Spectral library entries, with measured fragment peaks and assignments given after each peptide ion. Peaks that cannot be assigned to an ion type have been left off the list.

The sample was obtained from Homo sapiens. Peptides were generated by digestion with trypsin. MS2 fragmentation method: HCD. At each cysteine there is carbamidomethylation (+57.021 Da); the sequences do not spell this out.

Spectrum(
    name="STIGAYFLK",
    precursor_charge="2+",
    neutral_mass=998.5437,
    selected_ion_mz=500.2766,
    mz_array=[120.08, 129.10, 130.09, 136.08, 147.11, 161.09, 171.08, 189.09, 260.19, 283.14, 284.16, 292.13, 311.14, 407.26, 439.20, 491.77, 570.32, 641.37, 698.38, 811.47],
    intensity_array=[16, 8, 8, 39, 12, 34, 14, 31, 18, 7, 10, 20, 3, 16, 19, 3, 10, 13, 100, 47],
    ann=["imm F", "y1-H2O", "y1-NH3", "imm Y", "y1", "a2", "b2-H2O", "b2", "y2", "YF-CO internal", "b3-H2O", "GAY internal", "YF internal", "y3", "GAYF internal", "precursor-NH3++", "y4", "y5", "y6", "y7"]
)
Match probability: 99%

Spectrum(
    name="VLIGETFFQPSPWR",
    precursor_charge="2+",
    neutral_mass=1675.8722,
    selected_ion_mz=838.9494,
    mz_array=[120.08, 171.11, 175.12, 185.17, 199.18, 213.16, 227.18, 270.11, 288.12, 300.16, 326.25, 383.27, 401.21, 441.23, 458.25, 545.29, 624.33, 625.31, 642.34, 723.87, 742.42, 752.39, 753.38, 770.40, 917.47, 1064.54, 1165.59, 1294.63, 1333.63, 1351.65, 1464.74],
    intensity_array=[4, 6, 6, 42, 6, 65, 3, 4, 5, 9, 5, 4, 5, 6, 15, 5, 3, 6, 100, 3, 3, 4, 8, 31, 54, 38, 49, 16, 6, 77, 30],
    ann=["imm F", "IG internal", "y1", "a2", "LI-CO internal", "b2", "LI internal", "GET-H2O internal", "GET internal", "IGE internal", "b3", "b4", "IGET internal", "y3-NH3", "y3", "y4", "y5-H2O", "y5-NH3", "y5", "y12-H2O++", "b7-H2O", "y6-H2O", "y6-NH3", "y6", "y7", "y8", "y9", "y10", "y11-H2O", "y11", "y12"]
)
Match probability: 99%

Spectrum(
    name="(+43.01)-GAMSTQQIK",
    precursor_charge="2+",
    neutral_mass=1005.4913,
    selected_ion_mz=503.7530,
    mz_array=[101.03, 101.07, 104.05, 129.10, 130.09, 144.08, 147.11, 172.07, 219.08, 230.11, 260.20, 303.11, 388.26, 418.22, 445.20, 516.31, 617.36, 704.39, 835.43],
    intensity_array=[21, 25, 88, 11, 13, 9, 32, 53, 6, 6, 9, 21, 7, 8, 8, 8, 29, 100, 26],
    ann=["b1", "imm Q", "imm M", "y1-H2O", "y1-NH3", "a2", "y1", "b2", "MS internal", "TQ internal", "y2", "b3", "y3", "y7++", "STQQ internal", "y4", "y5", "y6", "y7"]
)
Match probability: 99%

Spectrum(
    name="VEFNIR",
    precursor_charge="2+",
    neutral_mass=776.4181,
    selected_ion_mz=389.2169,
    mz_array=[120.08, 158.09, 175.12, 201.12, 229.12, 262.12, 271.18, 288.20, 373.15, 385.22, 391.16, 402.25, 549.31, 660.34, 678.36],
    intensity_array=[12, 3, 13, 40, 14, 7, 6, 4, 4, 6, 2, 11, 100, 8, 61],
    ann=["imm F", "y1-NH3", "y1", "a2", "b2", "FN internal", "y2-NH3", "y2", "EFN-H2O internal", "y3-NH3", "EFN internal", "y3", "y4", "y5-H2O", "y5"]
)
Match probability: 99%

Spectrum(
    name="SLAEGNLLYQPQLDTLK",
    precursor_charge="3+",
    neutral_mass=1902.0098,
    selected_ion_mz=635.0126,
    mz_array=[136.08, 147.11, 172.07, 173.13, 201.12, 226.12, 272.16, 285.16, 292.13, 301.11, 361.24, 440.21, 454.23, 476.27, 589.35, 685.35, 781.41, 814.47, 925.50, 1105.58],
    intensity_array=[100, 18, 4, 60, 22, 15, 4, 6, 12, 6, 7, 6, 9, 7, 13, 12, 4, 71, 12, 11],
    ann=["imm Y", "y1", "GN internal", "a2", "b2", "QP internal", "b3", "GNL internal", "YQ internal", "EGN internal", "y3", "b5-H2O", "PQLD internal", "y4", "y5", "b7", "b8-NH3", "y7", "y8-NH3", "y9"]
)
Match probability: 99%

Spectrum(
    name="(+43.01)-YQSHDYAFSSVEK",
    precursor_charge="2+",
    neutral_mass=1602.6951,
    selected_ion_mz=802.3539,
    mz_array=[120.08, 129.10, 130.09, 136.08, 147.11, 179.08, 197.10, 207.07, 225.10, 253.09, 258.14, 276.16, 335.14, 340.12, 350.13, 375.22, 462.25, 549.29, 591.77, 635.28, 657.23, 674.25, 696.35, 767.40, 837.31, 891.33, 908.35, 930.46, 1045.49, 1182.54, 1183.54, 1269.57],
    intensity_array=[65, 100, 77, 87, 98, 33, 21, 23, 36, 27, 98, 60, 23, 24, 20, 19, 27, 38, 29, 16, 18, 33, 26, 30, 29, 19, 49, 36, 56, 14, 17, 27],
    ann=["imm F", "y1-H2O", "y1-NH3", "imm Y", "y1", "a1", "SH-CO internal", "b1", "SH internal", "HD internal", "y2-H2O", "y2", "b2", "SHD internal", "DYA internal", "y3", "y4", "y5", "y10++", "y11++", "b5-NH3", "b5", "y6", "y7", "b6", "b7-NH3", "b7", "y8", "y9", "y10", "y10 13C", "y11"]
)
Match probability: 99%